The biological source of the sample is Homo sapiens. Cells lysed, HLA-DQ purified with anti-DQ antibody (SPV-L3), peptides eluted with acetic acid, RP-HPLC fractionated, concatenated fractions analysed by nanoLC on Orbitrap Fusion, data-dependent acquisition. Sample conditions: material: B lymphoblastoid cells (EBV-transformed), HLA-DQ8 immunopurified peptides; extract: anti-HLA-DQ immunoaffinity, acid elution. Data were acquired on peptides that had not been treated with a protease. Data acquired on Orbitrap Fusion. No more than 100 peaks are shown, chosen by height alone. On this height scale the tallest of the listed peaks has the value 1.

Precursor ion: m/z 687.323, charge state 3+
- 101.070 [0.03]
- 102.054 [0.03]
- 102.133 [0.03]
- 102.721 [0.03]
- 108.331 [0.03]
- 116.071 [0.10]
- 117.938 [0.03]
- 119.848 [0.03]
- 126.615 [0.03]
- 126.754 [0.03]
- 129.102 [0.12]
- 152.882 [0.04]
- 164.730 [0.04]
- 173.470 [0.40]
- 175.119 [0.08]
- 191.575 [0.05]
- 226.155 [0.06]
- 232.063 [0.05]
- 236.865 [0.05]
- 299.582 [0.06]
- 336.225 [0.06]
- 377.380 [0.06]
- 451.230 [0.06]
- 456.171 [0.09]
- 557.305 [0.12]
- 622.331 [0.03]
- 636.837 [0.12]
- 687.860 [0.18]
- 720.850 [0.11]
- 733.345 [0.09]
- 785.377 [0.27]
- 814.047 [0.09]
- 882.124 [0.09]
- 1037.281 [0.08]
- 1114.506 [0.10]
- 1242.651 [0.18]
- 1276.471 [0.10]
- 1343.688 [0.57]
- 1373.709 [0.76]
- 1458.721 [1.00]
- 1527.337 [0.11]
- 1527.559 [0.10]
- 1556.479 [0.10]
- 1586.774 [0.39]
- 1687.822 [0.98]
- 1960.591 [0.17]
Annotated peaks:
ion	m/z
y1	175.119
y8(2+)	451.230
y10(2+)	557.305
y11	1242.651
y12	1343.688
y13	1458.721
y14	1586.774
y15	1687.822
y13-18(2+)	720.850
y14-17(2+)	785.377
b4-18	456.171
a1	102.054
immonium Q	101.070
Peptide candidates:
1. EDQTQDTELVETRPAGDR 90%
PTMs: none | Elemental formula: C82H134N26O36 | Calculated mass: 2058.9454 Da | Cleavages seen: 8 of 17 | Protein match: HLA class I histocompatibility antigen, B alpha chain (HLA-B, P01889) | Location: 246-263 | Measured neutral mass: 2058.947 Da | Order not shown by the fragments: E1-Q3, L9-V10, E11-D17